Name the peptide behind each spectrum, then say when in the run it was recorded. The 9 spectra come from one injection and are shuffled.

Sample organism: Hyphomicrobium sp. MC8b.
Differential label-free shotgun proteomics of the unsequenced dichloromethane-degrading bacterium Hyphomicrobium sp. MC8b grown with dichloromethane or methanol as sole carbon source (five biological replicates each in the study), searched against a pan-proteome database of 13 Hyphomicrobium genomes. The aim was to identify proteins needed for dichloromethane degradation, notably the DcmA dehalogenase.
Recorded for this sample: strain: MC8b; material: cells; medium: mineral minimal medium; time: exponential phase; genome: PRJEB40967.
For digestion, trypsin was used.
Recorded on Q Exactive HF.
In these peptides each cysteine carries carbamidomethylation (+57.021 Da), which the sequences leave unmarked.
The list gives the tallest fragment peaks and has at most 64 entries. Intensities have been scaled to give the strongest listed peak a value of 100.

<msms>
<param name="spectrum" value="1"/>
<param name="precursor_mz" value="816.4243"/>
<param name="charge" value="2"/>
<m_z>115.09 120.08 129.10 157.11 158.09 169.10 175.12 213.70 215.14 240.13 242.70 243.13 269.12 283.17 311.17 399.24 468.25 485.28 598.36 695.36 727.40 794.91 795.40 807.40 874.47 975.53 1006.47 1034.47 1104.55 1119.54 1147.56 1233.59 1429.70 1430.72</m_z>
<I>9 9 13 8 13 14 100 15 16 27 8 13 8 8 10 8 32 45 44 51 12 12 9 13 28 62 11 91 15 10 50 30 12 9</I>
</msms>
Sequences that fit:
* IEREETFELPAAAR: 0.99
Peak annotations:
imm(F): 120.08
y1-H2O: 157.11
y1-NH3: 158.09
internal-PA: 169.10
y1: 175.12
a2: 215.14
internal-PAA: 240.13
b2: 243.13
internal-PAAA: 311.17
b3: 399.24
y5-NH3: 468.25
y5: 485.28
y6: 598.36
y12 2+: 695.36
y7: 727.40
p-H2O 2+: 807.40
y8: 874.47
y9: 975.53
a8: 1006.47
b8: 1034.47
y10: 1104.55
b9: 1147.56
y11: 1233.59
Eluted at 46.0 min

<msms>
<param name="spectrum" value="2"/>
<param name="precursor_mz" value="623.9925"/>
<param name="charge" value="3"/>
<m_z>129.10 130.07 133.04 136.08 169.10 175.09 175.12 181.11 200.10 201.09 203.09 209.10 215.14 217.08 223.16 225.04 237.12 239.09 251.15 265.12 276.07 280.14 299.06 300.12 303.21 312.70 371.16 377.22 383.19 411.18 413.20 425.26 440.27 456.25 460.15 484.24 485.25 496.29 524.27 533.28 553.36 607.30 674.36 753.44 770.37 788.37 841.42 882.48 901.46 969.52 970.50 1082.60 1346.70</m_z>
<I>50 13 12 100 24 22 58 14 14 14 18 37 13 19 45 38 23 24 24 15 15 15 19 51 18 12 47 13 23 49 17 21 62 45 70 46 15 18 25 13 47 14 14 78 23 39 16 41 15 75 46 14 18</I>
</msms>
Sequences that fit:
* MAAHITYLSEEALHRK: 0.99
Peak annotations:
y1-H2O: 129.10
imm(Y): 136.08
a2: 175.09
internal-AH-CO: 181.11
internal-EA: 201.09
b2: 203.09
internal-AH: 209.10
internal-IT: 215.14
internal-SE: 217.08
internal-HI-CO: 223.16
internal-TY-CO: 237.12
internal-HI: 251.15
internal-TY: 265.12
internal-AAH: 280.14
y2: 303.21
y5 2+: 312.70
y6 2+: 377.22
a4: 383.19
b4: 411.18
y3: 440.27
y8 2+: 485.25
b5: 524.27
y9-NH3 2+: 533.28
y4: 553.36
b6-H2O: 607.30
y6: 753.44
b7-H2O: 770.37
b7: 788.37
y7: 882.48
b8: 901.46
y8: 969.52
y9: 1082.60
y11: 1346.70
Eluted at 34.1 min

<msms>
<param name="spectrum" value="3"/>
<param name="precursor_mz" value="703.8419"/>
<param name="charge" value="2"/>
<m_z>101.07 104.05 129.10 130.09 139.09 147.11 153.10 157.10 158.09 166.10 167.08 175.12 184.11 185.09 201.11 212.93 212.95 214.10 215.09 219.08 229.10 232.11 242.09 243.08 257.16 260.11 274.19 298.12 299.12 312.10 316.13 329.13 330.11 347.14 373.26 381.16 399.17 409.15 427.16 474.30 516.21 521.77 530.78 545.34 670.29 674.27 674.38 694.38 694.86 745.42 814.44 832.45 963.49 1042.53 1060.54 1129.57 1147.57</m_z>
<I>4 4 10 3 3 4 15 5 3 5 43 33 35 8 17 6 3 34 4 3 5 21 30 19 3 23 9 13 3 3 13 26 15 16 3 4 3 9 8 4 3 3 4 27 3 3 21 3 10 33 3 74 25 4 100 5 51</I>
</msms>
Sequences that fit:
* QMSPMSAEATVVR: 0.99
Peak annotations:
a1: 101.07
imm(M): 104.05
internal-SP-CO: 157.10
y1-NH3: 158.09
internal-SP-H2O: 167.08
y1: 175.12
internal-SP: 185.09
internal-PM-CO: 201.11
internal-MS: 219.08
internal-PM: 229.10
a2: 232.11
b2-H2O: 242.09
b2-NH3: 243.08
y2-NH3: 257.16
b2: 260.11
y2: 274.19
internal-MSP-H2O: 298.12
internal-MSP: 316.13
b3-H2O: 329.13
b3-NH3: 330.11
b3: 347.14
y3: 373.26
b4-NH3: 427.16
y4: 474.30
internal-PMSAE: 516.21
y10-H2O 2+: 521.77
y10 2+: 530.78
y5: 545.34
y6: 674.38
y7: 745.42
y8-H2O: 814.44
y8: 832.45
y9: 963.49
y10-H2O: 1042.53
y10: 1060.54
y11-H2O: 1129.57
y11: 1147.57
Eluted at 45.9 min

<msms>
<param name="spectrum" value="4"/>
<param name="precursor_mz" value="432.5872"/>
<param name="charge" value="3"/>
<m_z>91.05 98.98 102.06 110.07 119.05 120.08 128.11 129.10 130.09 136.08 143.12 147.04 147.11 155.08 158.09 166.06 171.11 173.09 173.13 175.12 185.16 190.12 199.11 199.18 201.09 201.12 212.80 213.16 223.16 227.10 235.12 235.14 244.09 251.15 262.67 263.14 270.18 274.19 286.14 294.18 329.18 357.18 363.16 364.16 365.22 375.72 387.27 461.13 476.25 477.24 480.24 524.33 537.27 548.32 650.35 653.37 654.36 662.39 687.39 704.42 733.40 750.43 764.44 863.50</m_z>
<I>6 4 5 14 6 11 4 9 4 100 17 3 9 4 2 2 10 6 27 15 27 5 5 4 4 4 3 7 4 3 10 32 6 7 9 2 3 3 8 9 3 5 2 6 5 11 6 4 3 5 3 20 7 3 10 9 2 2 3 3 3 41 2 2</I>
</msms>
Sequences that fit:
* YVGLLPEHLVR: 0.99
Peak annotations:
imm(E): 102.06
imm(H): 110.07
imm(Y): 136.08
internal-GL-CO: 143.12
y1-NH3: 158.09
internal-GL: 171.11
y1: 175.12
internal-LV-CO: 185.16
internal-PE-CO: 199.11
internal-LV: 213.16
internal-HL-CO: 223.16
internal-PE: 227.10
a2: 235.14
internal-HL: 251.15
y4 2+: 262.67
b2: 263.14
internal-VGL: 270.18
y2: 274.19
internal-PEH: 364.16
y6 2+: 375.72
y3: 387.27
internal-LPEH: 477.24
y4: 524.33
y5: 653.37
y6-NH3: 733.40
y6: 750.43
Eluted at 55.8 min

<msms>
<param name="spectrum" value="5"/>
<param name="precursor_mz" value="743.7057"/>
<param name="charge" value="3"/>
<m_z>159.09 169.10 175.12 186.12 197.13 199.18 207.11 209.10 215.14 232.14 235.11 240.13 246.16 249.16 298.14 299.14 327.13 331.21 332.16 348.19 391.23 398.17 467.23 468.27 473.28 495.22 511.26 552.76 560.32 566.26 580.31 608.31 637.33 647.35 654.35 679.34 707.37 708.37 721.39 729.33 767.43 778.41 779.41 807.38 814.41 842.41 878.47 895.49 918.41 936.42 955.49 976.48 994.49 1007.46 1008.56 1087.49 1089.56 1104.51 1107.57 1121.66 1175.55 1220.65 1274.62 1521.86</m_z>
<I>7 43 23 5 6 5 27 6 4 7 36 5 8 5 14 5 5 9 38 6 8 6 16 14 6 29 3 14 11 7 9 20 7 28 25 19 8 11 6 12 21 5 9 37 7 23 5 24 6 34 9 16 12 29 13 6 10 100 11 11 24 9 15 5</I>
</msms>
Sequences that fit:
* YALPAYYIVAPAECSSNLAR: 0.99
Peak annotations:
internal-PA: 169.10
y1: 175.12
a2: 207.11
b2: 235.11
internal-APA: 240.13
y2: 246.16
internal-PAE: 298.14
internal-YY-CO: 299.14
internal-YY: 327.13
internal-PAY: 332.16
b3: 348.19
internal-AYY: 398.17
y4: 473.28
y9-H2O 2+: 495.22
internal-AYYI: 511.26
y10 2+: 552.76
y5: 560.32
internal-PAYYI: 608.31
y6: 647.35
b6: 679.34
internal-PAYYIV: 707.37
y7: 807.38
a7: 814.41
b7: 842.41
y8-H2O: 918.41
y8: 936.42
b8: 955.49
y9: 1007.46
y10-NH3: 1087.49
y10: 1104.51
y11: 1175.55
y12: 1274.62
Likely also present: ITDAVHAAGGTILLQLWHVGR, 3+, precursor 743.41. Ions: b2 215.14, y2 232.14, y3 331.21, y4 468.27, b6 637.33, y5 654.35, y6 767.43, b8 779.41, y7 895.49, b11 994.49, y9 1121.66
Eluted at 79.6 min

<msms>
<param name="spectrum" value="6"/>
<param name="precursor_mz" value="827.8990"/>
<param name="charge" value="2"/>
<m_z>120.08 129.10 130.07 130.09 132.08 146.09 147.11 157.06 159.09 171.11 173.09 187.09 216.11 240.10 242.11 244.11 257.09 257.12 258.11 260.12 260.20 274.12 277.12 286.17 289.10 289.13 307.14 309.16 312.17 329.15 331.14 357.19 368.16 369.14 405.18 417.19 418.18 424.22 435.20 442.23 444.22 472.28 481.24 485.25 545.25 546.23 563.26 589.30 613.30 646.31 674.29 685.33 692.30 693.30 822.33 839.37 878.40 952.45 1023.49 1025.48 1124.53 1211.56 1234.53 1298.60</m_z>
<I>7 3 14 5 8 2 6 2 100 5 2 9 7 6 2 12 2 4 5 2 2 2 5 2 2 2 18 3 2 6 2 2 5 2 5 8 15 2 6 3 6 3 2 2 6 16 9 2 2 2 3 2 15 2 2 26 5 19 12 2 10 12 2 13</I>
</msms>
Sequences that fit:
* LGWSSTALFEQQCK: 0.99
Peak annotations:
imm(F): 120.08
y1-H2O: 129.10
y1-NH3: 130.09
y1: 147.11
imm(W): 159.09
b2: 171.11
internal-TA: 173.09
internal-GW-CO: 216.11
internal-EQ-H2O: 240.10
internal-STA-H2O: 242.11
internal-GW: 244.11
internal-QQ: 257.12
internal-EQ: 258.11
internal-STA: 260.12
internal-WS: 274.12
internal-FE: 277.12
internal-TAL: 286.17
internal-QC: 289.10
y2-H2O: 289.13
y2: 307.14
internal-GWS: 331.14
b3: 357.19
internal-FEQ: 405.18
y3-H2O: 417.19
y3-NH3: 418.18
y3: 435.20
b4: 444.22
y4-H2O: 545.25
y4-NH3: 546.23
y4: 563.26
y5-H2O: 674.29
b7-H2O: 685.33
y5: 692.30
y6-NH3: 822.33
y6: 839.37
y7: 952.45
y8: 1023.49
y9: 1124.53
y10: 1211.56
y11: 1298.60
Eluted at 69.6 min

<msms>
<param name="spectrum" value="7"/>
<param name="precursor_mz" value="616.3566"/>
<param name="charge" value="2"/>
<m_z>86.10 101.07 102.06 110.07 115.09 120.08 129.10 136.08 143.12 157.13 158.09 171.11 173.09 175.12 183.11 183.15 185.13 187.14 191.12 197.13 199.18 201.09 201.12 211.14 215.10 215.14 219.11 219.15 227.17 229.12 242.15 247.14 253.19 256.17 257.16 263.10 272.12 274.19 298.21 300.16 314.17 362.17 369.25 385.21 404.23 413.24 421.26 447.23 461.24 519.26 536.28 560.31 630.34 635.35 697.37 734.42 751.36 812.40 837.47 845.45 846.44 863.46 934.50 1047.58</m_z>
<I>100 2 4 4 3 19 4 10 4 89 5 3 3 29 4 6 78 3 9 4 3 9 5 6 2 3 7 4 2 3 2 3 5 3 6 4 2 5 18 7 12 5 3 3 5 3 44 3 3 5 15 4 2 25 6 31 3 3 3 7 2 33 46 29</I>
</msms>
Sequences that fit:
* AILAEVVDFVR: 0.99
Peak annotations:
imm(L/I): 86.10
imm(E): 102.06
imm(F): 120.08
a2: 157.13
y1-NH3: 158.09
internal-AE-CO: 173.09
y1: 175.12
b2: 185.13
internal-IL-CO: 199.18
internal-AE: 201.09
internal-EV-CO: 201.12
internal-VD: 215.10
internal-FV-CO: 219.15
internal-IL: 227.17
internal-EV: 229.12
internal-FV: 247.14
y2-NH3: 257.16
internal-DF: 263.10
y2: 274.19
b3: 298.21
internal-AEV: 300.16
internal-LAE: 314.17
internal-VDF: 362.17
b4: 369.25
y3-NH3: 404.23
internal-LAEV: 413.24
y3: 421.26
internal-VVDF: 461.24
y4-NH3: 519.26
y4: 536.28
y5: 635.35
y6: 734.42
y7-H2O: 845.45
y7: 863.46
y8: 934.50
y9: 1047.58
Eluted at 81.6 min

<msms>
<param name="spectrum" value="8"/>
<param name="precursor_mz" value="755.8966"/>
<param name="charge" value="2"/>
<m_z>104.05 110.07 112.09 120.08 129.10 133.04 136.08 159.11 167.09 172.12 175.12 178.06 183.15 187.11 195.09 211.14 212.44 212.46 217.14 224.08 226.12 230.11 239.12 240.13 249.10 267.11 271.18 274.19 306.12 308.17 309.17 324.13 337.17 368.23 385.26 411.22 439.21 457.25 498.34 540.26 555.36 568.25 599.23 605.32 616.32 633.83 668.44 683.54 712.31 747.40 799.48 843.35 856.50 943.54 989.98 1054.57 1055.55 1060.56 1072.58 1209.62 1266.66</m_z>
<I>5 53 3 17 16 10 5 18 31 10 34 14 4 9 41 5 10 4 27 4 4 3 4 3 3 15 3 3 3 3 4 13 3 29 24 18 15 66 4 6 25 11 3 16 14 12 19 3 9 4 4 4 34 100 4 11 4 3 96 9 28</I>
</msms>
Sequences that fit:
* MLGHESGMIGLPLR: 0.99
Peak annotations:
imm(M): 104.05
imm(H): 110.07
imm(R-NH3): 112.09
internal-GH-CO: 167.09
y1: 175.12
internal-LP-CO: 183.15
internal-GH: 195.09
internal-LP: 211.14
a2: 217.14
internal-HE-CO: 239.12
internal-HE-H2O: 249.10
internal-HE: 267.11
y2-NH3: 271.18
internal-GHE-H2O: 306.12
internal-LGH: 308.17
internal-GHE: 324.13
y3-NH3: 368.23
y3: 385.26
a4: 411.22
b4: 439.21
y4: 498.34
a5: 540.26
y5: 555.36
b5: 568.25
y11 2+: 605.32
y12 2+: 633.83
y6: 668.44
b7: 712.31
y7: 799.48
b8: 843.35
y8: 856.50
y9: 943.54
y10-H2O: 1054.57
y10-NH3: 1055.55
y10: 1072.58
y11: 1209.62
y12: 1266.66
Eluted at 58.9 min

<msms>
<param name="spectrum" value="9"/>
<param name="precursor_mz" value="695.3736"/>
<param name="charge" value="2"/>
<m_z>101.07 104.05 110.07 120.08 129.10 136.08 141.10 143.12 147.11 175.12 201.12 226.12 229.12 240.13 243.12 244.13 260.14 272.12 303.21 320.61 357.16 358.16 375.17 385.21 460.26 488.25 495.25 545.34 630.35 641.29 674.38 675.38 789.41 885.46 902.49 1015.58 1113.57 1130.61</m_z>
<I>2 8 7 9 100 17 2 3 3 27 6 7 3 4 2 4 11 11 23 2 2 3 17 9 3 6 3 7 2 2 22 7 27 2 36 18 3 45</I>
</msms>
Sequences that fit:
* MKDIIDELEKR: 0.99
Peak annotations:
imm(M): 104.05
y1: 175.12
internal-DI-CO: 201.12
internal-DI: 229.12
b2-NH3: 243.12
internal-KD: 244.13
b2: 260.14
y2: 303.21
b3-H2O: 357.16
internal-IDE: 358.16
b3: 375.17
a4: 460.26
b4: 488.25
y4: 545.34
y5: 674.38
y6: 789.41
y7-NH3: 885.46
y7: 902.49
y8: 1015.58
y9-NH3: 1113.57
y9: 1130.61
Eluted at 47.9 min